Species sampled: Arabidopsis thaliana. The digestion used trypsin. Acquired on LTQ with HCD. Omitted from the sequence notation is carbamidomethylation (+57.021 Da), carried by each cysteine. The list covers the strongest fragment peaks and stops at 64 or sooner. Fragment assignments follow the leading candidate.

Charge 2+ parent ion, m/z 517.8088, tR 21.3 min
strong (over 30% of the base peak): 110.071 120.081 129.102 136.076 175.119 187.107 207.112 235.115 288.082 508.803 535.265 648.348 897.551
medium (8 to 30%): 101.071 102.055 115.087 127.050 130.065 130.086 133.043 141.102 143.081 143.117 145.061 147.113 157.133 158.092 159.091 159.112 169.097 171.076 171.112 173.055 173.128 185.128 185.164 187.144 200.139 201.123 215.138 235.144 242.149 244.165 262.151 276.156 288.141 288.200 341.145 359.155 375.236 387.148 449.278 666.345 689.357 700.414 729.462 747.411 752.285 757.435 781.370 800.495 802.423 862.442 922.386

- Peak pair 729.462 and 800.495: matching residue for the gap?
  Spacing 71.033 -> alanine (A), residue mass 71.037.

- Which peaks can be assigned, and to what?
  110.071: imm(H) | 158.092: y1-17 | 175.119: y1 | 235.115: b2 | 288.141: b3-18 | 288.200: y2 | 449.278: y8^2+ | 508.803: prec-18^2+ | 729.462: y6 | 747.411: b7 | 800.495: y7 | 897.551: y8

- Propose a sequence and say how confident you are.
  1. HPANITLLR, probability 99%

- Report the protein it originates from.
  Phytochrome-associated serine/threonine-protein phosphatase 1 (FYPP1, Q9SX52), residues 100 to 108.

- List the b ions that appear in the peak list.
  b2 and b7.

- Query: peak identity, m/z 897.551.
  At m/z 897.551: y8, corresponding to the last 8 residues (PANITLLR), charge 1+.

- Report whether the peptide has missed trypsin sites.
  There are none.